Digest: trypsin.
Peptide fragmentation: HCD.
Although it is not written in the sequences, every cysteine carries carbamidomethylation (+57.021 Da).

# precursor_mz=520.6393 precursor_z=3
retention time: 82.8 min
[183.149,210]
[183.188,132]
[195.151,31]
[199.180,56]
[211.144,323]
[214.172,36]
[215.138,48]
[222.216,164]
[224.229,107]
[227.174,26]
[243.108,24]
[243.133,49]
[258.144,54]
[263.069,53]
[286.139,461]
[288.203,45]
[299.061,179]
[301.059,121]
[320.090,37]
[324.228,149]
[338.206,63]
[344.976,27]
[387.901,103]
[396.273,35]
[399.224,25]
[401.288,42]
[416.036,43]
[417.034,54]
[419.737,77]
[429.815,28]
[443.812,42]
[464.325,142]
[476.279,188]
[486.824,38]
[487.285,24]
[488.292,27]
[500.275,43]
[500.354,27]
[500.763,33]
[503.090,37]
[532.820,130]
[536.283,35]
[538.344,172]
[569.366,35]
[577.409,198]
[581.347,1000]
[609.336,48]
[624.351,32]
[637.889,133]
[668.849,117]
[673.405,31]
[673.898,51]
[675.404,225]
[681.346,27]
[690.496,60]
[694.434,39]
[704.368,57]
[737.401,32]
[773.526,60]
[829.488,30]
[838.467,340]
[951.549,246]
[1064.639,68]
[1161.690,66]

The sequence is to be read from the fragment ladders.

Precursor record: m/z 520.6393 | charge 3+ | neutral mass 1558.896 Da.

Here is the y series, read from the C-terminus and starting from water plus a proton (19.018):
y2 288.203: +269.185 = tentatively L/I + R, order unknown
y3 401.288: +113.085 = L/I
y4 538.344: +137.056 = H
y5 675.404: +137.060 = H
y6 838.467: +163.063 = Y
y7 951.549: +113.082 = L/I
y8 1064.639: +113.090 = L/I
y9 1161.690: +97.051 = P
The whole peptide (MH+) lies 398.21 above the last y ion, matching a gap, left open

b series read N-terminus first; origin at a proton (1.007):
b2 286.139: +285.132 = tentatively E + R, or V + W, order unknown
b3 399.224: +113.085 = L/I

Putting the steps together: <gap 285.132>LPLLYHHL<gap 269.185>. This is not a full sequence. L is written for L/I.

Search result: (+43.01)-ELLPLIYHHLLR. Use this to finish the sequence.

- (+43.01)-EL: calculated 285.132, observed 285.132
- LR: calculated 269.185, observed 269.185
Its calculated mass is 1558.898 Da, and the precursor gives 1558.896.

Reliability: confident
Peaks accounted for: 183.149 is LP-CO internal; 199.180 is LL-CO internal; 211.144 is LP internal; 227.174 is LL internal; 258.144 is a2; 286.139 is b2; 288.203 is y2; 324.228 is LLP internal; 338.206 is y5²⁺; 387.901 is y9³⁺; 399.224 is b3; 401.288 is y3; 419.737 is y6²⁺; 476.279 is y7²⁺; 532.820 is y8²⁺; 538.344 is y4; 581.347 is y9²⁺; 624.351 is PLIYH internal; 637.889 is y10²⁺; 675.404 is y5; 694.434 is y11²⁺; 838.467 is y6; 951.549 is y7; 1064.639 is y8; 1161.690 is y9